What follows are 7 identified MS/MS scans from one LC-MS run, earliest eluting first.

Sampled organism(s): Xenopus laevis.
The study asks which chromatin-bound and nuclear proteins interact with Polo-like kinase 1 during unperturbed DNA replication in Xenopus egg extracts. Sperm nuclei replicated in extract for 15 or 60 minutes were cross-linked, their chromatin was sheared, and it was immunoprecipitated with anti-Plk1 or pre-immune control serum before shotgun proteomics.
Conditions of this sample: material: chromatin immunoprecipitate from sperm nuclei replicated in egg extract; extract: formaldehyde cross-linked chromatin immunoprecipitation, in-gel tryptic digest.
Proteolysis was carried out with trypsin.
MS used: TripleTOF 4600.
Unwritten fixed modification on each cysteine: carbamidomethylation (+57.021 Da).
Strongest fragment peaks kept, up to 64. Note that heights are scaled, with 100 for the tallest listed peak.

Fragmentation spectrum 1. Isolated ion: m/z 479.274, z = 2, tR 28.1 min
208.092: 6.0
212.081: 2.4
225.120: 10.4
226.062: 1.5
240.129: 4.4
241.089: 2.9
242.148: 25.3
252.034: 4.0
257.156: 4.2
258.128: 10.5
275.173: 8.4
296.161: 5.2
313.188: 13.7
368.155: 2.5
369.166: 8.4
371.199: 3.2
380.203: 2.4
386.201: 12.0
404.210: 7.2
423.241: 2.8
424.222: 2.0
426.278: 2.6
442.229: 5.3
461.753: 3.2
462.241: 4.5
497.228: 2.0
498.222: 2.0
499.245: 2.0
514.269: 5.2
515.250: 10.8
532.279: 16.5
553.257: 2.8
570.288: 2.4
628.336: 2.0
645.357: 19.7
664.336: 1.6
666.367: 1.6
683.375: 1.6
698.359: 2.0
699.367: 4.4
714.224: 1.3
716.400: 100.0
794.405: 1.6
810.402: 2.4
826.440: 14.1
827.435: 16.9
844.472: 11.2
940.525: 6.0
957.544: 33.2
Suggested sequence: LQAIQEQK (99%)
Matched intensity: 78%
Annotation:
208.092: 6.0 ?
212.081: 2.4 ?
225.120: 10.4 b(2)-NH3
226.062: 1.5 ?
240.129: 4.4 ?
241.089: 2.9 ?
242.148: 25.3 b(2)
252.034: 4.0 ?
257.156: 4.2 ?
258.128: 10.5 y(4)-NH3^2+
275.173: 8.4 y(2)
296.161: 5.2 b(3)-NH3
313.188: 13.7 b(3)
368.155: 2.5 ?
369.166: 8.4 ?
371.199: 3.2 ?
380.203: 2.4 ?
386.201: 12.0 y(3)-H2O
404.210: 7.2 y(3)
423.241: 2.8 ?
424.222: 2.0 ?
426.278: 2.6 b(4)
442.229: 5.3 int(AIQE)
461.753: 3.2 ?
462.241: 4.5 ?
497.228: 2.0 ?
498.222: 2.0 ?
499.245: 2.0 ?
514.269: 5.2 y(4)-H2O
515.250: 10.8 y(4)-NH3
532.279: 16.5 y(4)
553.257: 2.8 ?
570.288: 2.4 ?
628.336: 2.0 y(5)-NH3
645.357: 19.7 y(5)
664.336: 1.6 ?
666.367: 1.6 ?
683.375: 1.6 b(6)
698.359: 2.0 ?
699.367: 4.4 y(6)-NH3
714.224: 1.3 ?
716.400: 100.0 y(6)
794.405: 1.6 b(7)-NH3
810.402: 2.4 ?
826.440: 14.1 y(7)-H2O
827.435: 16.9 y(7)-NH3
844.472: 11.2 ?
940.525: 6.0 ?
957.544: 33.2 prec

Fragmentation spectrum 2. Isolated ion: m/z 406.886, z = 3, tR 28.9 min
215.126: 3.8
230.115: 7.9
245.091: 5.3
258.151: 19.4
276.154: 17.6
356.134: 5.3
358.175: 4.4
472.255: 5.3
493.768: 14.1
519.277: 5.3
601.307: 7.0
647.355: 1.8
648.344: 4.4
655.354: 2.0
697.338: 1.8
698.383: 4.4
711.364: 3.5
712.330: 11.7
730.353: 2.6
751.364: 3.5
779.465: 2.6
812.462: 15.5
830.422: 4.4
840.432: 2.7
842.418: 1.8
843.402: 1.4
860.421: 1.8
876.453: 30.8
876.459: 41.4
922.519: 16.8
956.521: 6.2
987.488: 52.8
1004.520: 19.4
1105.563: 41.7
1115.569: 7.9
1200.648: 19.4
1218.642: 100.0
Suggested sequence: LTQPM[Oxidation]IKDEK (95%)
Matched intensity: 61%
Annotation:
215.126: 3.8 ?
230.115: 7.9 ?
245.091: 5.3 ?
258.151: 19.4 y(2)-H2O
276.154: 17.6 y(2)
356.134: 5.3 ?
358.175: 4.4 ?
472.255: 5.3 b(8)^2+
493.768: 14.1 ?
519.277: 5.3 y(4)
601.307: 7.0 int(PM[Oxidation]IKD)
647.355: 1.8 ?
648.344: 4.4 ?
655.354: 2.0 ?
697.338: 1.8 ?
698.383: 4.4 ?
711.364: 3.5 ?
712.330: 11.7 ?
730.353: 2.6 int(PM[Oxidation]IKDE)
751.364: 3.5 ?
779.465: 2.6 ?
812.462: 15.5 ?
830.422: 4.4 ?
840.432: 2.7 ?
842.418: 1.8 ?
843.402: 1.4 ?
860.421: 1.8 ?
876.453: 30.8 y(7)
876.459: 41.4 ?
922.519: 16.8 ?
956.521: 6.2 ?
987.488: 52.8 y(8)-NH3
1004.520: 19.4 y(8)
1105.563: 41.7 y(9)
1115.569: 7.9 ?
1200.648: 19.4 ?
1218.642: 100.0 prec

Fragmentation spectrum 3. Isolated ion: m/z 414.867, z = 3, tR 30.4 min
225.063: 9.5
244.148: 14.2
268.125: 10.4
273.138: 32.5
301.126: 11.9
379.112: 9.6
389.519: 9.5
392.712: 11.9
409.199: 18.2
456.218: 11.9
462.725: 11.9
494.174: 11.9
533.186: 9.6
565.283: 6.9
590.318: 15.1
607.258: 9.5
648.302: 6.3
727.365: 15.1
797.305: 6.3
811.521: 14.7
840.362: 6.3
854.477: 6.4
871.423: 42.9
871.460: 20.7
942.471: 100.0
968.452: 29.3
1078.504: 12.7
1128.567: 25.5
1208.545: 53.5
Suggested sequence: NWASGHDLQSK (90%)
Matched intensity: 45%
Annotation:
225.063: 9.5 ?
244.148: 14.2 ?
268.125: 10.4 ?
273.138: 32.5 a(2)
301.126: 11.9 b(2)
379.112: 9.6 ?
389.519: 9.5 ?
392.712: 11.9 ?
409.199: 18.2 prec-NH3^3+
456.218: 11.9 ?
462.725: 11.9 y(9)-H2O^2+
494.174: 11.9 ?
533.186: 9.6 ?
565.283: 6.9 ?
590.318: 15.1 y(5)
607.258: 9.5 ?
648.302: 6.3 ?
727.365: 15.1 y(6)
797.305: 6.3 ?
811.521: 14.7 ?
840.362: 6.3 ?
854.477: 6.4 ?
871.423: 42.9 y(8)
871.460: 20.7 ?
942.471: 100.0 y(9)
968.452: 29.3 ?
1078.504: 12.7 ?
1128.567: 25.5 ?
1208.545: 53.5 ?

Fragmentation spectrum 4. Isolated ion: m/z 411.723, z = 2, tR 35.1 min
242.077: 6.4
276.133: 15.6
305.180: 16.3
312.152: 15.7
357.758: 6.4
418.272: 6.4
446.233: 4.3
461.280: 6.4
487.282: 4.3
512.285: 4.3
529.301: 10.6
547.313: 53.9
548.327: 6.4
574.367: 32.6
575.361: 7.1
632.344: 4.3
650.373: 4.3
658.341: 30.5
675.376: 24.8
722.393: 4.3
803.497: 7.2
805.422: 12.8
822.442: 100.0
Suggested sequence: FQELSAK (98%)
Matched intensity: 67%
Annotation:
242.077: 6.4 ?
276.133: 15.6 b(2)
305.180: 16.3 y(3)
312.152: 15.7 ?
357.758: 6.4 ?
418.272: 6.4 y(4)
446.233: 4.3 ?
461.280: 6.4 ?
487.282: 4.3 ?
512.285: 4.3 ?
529.301: 10.6 y(5)-H2O
547.313: 53.9 y(5)
548.327: 6.4 ?
574.367: 32.6 ?
575.361: 7.1 ?
632.344: 4.3 ?
650.373: 4.3 ?
658.341: 30.5 y(6)-NH3
675.376: 24.8 y(6)
722.393: 4.3 ?
803.497: 7.2 ?
805.422: 12.8 ?
822.442: 100.0 prec

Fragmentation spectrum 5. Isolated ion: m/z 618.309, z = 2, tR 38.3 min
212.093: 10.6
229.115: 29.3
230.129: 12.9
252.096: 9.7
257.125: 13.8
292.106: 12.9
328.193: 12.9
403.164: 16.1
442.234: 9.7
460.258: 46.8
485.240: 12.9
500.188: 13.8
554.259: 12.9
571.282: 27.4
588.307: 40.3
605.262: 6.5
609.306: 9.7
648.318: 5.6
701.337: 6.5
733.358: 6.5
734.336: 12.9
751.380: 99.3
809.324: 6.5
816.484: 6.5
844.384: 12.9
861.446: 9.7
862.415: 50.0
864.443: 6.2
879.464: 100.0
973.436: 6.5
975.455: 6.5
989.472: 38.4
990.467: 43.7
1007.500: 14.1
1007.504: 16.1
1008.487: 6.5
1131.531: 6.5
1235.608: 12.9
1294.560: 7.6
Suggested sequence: DLQQYQNQAK (90%)
Matched intensity: 48%
Annotation:
212.093: 10.6 ?
229.115: 29.3 ?
230.129: 12.9 ?
252.096: 9.7 ?
257.125: 13.8 int(QQ)
292.106: 12.9 ?
328.193: 12.9 ?
403.164: 16.1 ?
442.234: 9.7 ?
460.258: 46.8 y(4)
485.240: 12.9 b(4)
500.188: 13.8 ?
554.259: 12.9 ?
571.282: 27.4 y(5)-NH3
588.307: 40.3 y(5)
605.262: 6.5 ?
609.306: 9.7 prec-H2O^2+
648.318: 5.6 ?
701.337: 6.5 ?
733.358: 6.5 ?
734.336: 12.9 ?
751.380: 99.3 y(6)
809.324: 6.5 ?
816.484: 6.5 ?
844.384: 12.9 ?
861.446: 9.7 ?
862.415: 50.0 y(7)-NH3
864.443: 6.2 ?
879.464: 100.0 ?
973.436: 6.5 ?
975.455: 6.5 ?
989.472: 38.4 ?
990.467: 43.7 y(8)-NH3
1007.500: 14.1 y(8)
1007.504: 16.1 ?
1008.487: 6.5 ?
1131.531: 6.5 ?
1235.608: 12.9 prec
1294.560: 7.6 ?

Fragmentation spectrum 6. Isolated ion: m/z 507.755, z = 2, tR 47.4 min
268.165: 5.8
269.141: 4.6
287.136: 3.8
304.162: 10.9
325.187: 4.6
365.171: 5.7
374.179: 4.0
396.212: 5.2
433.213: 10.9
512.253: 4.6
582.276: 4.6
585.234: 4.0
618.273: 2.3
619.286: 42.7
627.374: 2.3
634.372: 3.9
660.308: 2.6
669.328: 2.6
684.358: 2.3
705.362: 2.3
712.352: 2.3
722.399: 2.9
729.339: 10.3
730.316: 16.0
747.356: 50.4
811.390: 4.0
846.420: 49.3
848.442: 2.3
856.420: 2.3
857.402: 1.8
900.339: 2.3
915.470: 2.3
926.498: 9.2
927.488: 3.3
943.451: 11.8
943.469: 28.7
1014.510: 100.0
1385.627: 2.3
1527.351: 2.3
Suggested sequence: APVQWEER (99%)
Matched intensity: 79%
Annotation:
268.165: 5.8 b(3)
269.141: 4.6 ?
287.136: 3.8 y(2)-NH3
304.162: 10.9 y(2)
325.187: 4.6 int(PVQ)
365.171: 5.7 y(5)-H2O^2+
374.179: 4.0 y(5)^2+
396.212: 5.2 ?
433.213: 10.9 y(3)
512.253: 4.6 ?
582.276: 4.6 ?
585.234: 4.0 ?
618.273: 2.3 ?
619.286: 42.7 y(4)
627.374: 2.3 ?
634.372: 3.9 ?
660.308: 2.6 ?
669.328: 2.6 ?
684.358: 2.3 ?
705.362: 2.3 ?
712.352: 2.3 ?
722.399: 2.9 ?
729.339: 10.3 y(5)-H2O
730.316: 16.0 y(5)-NH3
747.356: 50.4 y(5)
811.390: 4.0 ?
846.420: 49.3 y(6)
848.442: 2.3 ?
856.420: 2.3 ?
857.402: 1.8 ?
900.339: 2.3 ?
915.470: 2.3 ?
926.498: 9.2 ?
927.488: 3.3 ?
943.451: 11.8 ?
943.469: 28.7 y(7)
1014.510: 100.0 prec
1385.627: 2.3 ?
1527.351: 2.3 ?

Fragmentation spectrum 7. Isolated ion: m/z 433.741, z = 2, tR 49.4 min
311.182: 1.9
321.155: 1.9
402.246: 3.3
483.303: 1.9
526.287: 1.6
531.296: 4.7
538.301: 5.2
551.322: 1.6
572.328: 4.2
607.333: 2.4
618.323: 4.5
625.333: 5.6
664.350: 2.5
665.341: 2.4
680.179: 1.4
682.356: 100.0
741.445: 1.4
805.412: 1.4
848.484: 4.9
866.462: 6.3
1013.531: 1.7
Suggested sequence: ALGSSLYR (90%)
Matched intensity: 72%
Annotation:
311.182: 1.9 ?
321.155: 1.9 y(2)-NH3
402.246: 3.3 ?
483.303: 1.9 ?
526.287: 1.6 ?
531.296: 4.7 ?
538.301: 5.2 y(4)
551.322: 1.6 ?
572.328: 4.2 ?
607.333: 2.4 ?
618.323: 4.5 ?
625.333: 5.6 y(5)
664.350: 2.5 y(6)-H2O
665.341: 2.4 ?
680.179: 1.4 ?
682.356: 100.0 y(6)
741.445: 1.4 ?
805.412: 1.4 ?
848.484: 4.9 ?
866.462: 6.3 ?
1013.531: 1.7 ?